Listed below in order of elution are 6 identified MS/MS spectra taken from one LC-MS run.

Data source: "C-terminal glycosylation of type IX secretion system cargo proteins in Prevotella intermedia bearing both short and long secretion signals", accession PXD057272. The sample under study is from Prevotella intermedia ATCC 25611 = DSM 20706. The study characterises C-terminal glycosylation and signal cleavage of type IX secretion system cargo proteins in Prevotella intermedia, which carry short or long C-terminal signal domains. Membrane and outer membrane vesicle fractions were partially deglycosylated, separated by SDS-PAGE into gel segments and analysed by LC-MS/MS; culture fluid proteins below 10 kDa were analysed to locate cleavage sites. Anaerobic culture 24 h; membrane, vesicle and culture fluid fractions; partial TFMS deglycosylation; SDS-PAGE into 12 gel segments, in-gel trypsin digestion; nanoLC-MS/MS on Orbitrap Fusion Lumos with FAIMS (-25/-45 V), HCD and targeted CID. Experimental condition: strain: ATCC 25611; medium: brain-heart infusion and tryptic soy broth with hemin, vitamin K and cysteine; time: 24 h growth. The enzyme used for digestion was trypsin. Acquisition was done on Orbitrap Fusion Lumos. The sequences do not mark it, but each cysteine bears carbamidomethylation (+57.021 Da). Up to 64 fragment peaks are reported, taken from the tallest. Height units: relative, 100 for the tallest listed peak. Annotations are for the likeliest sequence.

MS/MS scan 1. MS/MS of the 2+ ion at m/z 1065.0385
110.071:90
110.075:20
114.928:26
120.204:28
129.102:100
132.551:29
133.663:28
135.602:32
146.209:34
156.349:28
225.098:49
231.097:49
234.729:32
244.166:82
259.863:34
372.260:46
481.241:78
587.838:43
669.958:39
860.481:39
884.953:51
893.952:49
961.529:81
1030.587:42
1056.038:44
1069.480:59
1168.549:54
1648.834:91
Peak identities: 110.071 Imm-H, 129.102 y1-18, 225.098 internal-HS, 231.097 b2, 244.166 y2, 372.260 y3, 481.241 b4, 860.481 y8, 961.529 y9, 1056.038 parent-18^2, 1069.480 b10, 1168.549 b11, 1648.834 y16
Proposed peptide: TELHSGDTVEVTTSATQKPK (90%)
Formula: C89H149N25O35

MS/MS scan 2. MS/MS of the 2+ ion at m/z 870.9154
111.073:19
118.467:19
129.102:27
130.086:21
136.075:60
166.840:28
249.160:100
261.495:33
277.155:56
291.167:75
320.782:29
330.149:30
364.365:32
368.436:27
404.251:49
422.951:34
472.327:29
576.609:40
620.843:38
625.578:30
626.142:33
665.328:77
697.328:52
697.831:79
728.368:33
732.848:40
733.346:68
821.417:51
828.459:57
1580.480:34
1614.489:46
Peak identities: 129.102 y1-18, 130.086 y1-17, 136.075 Imm-Y, 249.160 a2, 277.155 b2, 291.167 y3, 404.251 y4, 665.328 y13-64^2, 697.328 y13^2, 697.831 y13^2 isotope, 732.848 y14^2, 733.346 y14^2 isotope, 821.417 y8, 828.459 y9-64
Proposed peptide: YIAPEM[Oxidation]QAAM[Oxidation]QAIGSK (90%)
Formula: C74H121N19O25S2

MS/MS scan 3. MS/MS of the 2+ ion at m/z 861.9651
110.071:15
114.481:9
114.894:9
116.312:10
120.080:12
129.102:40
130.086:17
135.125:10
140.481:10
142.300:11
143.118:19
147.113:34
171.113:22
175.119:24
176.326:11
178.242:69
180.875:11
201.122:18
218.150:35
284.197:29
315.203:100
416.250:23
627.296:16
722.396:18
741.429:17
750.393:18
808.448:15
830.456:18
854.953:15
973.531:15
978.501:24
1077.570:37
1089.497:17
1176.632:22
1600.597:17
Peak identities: 110.071 Imm-H, 129.102 y1-18, 130.086 y1-17, 143.118 a2, 147.113 y1, 171.113 b2, 201.122 y2-17, 218.150 y2, 284.197 b3, 315.203 y3, 416.250 y4, 722.396 a8, 750.393 b8, 973.531 y9, 978.501 b10, 1077.570 b11, 1176.632 b12
Proposed peptide: GLLASGNHVEVVMTPAK (99%)
Formula: C75H127N21O23S

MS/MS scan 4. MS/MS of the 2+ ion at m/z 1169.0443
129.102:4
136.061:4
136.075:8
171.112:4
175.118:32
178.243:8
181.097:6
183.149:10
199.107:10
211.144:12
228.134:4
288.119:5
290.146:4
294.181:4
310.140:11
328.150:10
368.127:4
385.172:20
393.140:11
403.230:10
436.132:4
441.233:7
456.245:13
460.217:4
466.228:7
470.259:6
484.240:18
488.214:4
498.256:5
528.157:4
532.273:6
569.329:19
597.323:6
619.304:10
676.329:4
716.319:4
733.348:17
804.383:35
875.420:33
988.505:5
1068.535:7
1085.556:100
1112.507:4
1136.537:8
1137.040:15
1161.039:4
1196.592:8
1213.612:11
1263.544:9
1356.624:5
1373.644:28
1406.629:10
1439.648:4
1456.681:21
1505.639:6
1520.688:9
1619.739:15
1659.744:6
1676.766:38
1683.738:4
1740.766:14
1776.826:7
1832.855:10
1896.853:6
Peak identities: 136.075 Imm-Y, 171.112 internal-PT-28, 175.118 y1, 181.097 internal-PT-18, 183.149 a2, 199.107 internal-PT, 211.144 b2, 288.119 internal-TEG, 290.146 y2, 294.181 b3-18, 310.140 internal-PTE-18, 328.150 internal-PTE, 368.127 internal-GYM[Oxidation], 385.172 internal-PTEG, 403.230 y3, 436.132 internal-M[Oxidation]CQ, 441.233 b4, 470.259 a5, 484.240 internal-PTEGV, 498.256 b5, 528.157 internal-GYM[Oxidation]C, 532.273 y4, 569.329 a6, 597.323 b6, 619.304 y5, 716.319 y6-17, 733.348 y6, 804.383 y7, 875.420 y8, 988.505 y9, 1068.535 y10-17, 1085.556 y10, 1112.507 y20^2, 1137.040 parent-64^2, 1196.592 y11-17, 1213.612 y11, 1356.624 y12-17, 1373.644 y12, 1456.681 y13-64, 1520.688 y13, 1619.739 y14-64, 1676.766 y15-64, 1683.738 y14, 1740.766 y15, 1832.855 y17-64, 1896.853 y17
Proposed peptide: LPTEGVGYM[Oxidation]CQPLAANSEIDR (99%)
Formula: C98H157N27O35S2

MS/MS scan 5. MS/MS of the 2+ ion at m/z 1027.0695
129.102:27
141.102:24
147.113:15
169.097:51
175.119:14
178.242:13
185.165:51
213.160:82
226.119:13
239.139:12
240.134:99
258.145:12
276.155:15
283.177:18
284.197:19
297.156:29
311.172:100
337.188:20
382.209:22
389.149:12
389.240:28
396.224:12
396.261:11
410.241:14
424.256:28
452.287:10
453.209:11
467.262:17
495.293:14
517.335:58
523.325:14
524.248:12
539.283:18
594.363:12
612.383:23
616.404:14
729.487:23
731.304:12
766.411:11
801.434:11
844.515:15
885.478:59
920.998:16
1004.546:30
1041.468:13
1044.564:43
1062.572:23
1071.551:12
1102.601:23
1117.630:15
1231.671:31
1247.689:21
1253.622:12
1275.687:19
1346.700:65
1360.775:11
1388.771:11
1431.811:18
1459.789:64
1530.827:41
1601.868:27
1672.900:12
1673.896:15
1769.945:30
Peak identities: 129.102 y1-18, 141.102 internal-AP-28, 147.113 y1, 169.097 internal-AP, 185.165 a2, 213.160 b2, 240.134 internal-APA, 258.145 y2-18, 276.155 y2, 284.197 b3, 311.172 internal-APAA, 389.149 internal-LCD, 389.240 y3, 424.256 internal-PAAAI, 452.287 b5, 517.335 y4, 523.325 b6, 539.283 internal-PAAAID, 594.363 b7, 616.404 y5, 729.487 y6, 801.434 y14^2, 844.515 y7, 885.478 y16^2, 920.998 y17^2, 1004.546 y8, 1117.630 y9, 1231.671 y10, 1346.700 y11, 1459.789 y12, 1530.827 y13, 1601.868 y14, 1672.900 y15, 1673.896 y15 isotope, 1769.945 y16
Proposed peptide: VIAPAAAIDNLCDLVKLEK (99%)
Formula: C91H157N23O28S

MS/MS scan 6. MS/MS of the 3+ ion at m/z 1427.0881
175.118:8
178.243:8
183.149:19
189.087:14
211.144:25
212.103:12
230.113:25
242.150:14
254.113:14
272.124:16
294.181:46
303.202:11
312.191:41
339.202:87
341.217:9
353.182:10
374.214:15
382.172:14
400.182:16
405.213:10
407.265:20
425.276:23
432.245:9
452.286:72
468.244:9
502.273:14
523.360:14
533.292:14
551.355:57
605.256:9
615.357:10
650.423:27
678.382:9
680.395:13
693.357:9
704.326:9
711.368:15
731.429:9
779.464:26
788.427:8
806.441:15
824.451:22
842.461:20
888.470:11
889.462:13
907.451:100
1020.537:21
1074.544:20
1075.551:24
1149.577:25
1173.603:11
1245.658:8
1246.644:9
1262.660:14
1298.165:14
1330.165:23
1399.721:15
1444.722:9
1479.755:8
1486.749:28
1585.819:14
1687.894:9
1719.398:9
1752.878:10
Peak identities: 189.087 b2, 212.103 internal-AGT-18, 230.113 internal-AGT, 272.124 b3-18, 294.181 internal-PLT-18, 303.202 y3, 312.191 internal-PLT, 339.202 internal-QPL, 341.217 internal-QLV, 400.182 b4-18, 425.276 internal-PLTL, 432.245 y4, 452.286 internal-LPLQ, 533.292 y5, 551.355 internal-PLQLV, 605.256 internal-PNYTE, 650.423 internal-PLQLVV, 704.326 internal-PNYTEV, 711.368 b7-18, 824.451 b8-18, 842.461 b8, 907.451 y8, 1020.537 y9, 1149.577 y10, 1262.660 y11, 1298.165 y25-64^2, 1330.165 y25^2, 1399.721 y12, 1486.749 y13, 1585.819 y14, 1719.398 y32^2
Proposed peptide: STTQPLTLPLQLVVEPAAGTTM[Oxidation]SELVVSHIELPNYTEVGK (90%)
Formula: C190H312N46O63S
Another precursor seems to contribute: EGLALLNGTQNM[Oxidation]NSFAVWCLLQAQR, charge 2, m/z 1425.70; its peaks: 175.118 y1, 374.214 y3, 502.273 y4, 615.357 y5, 888.470 y7, 1074.544 y8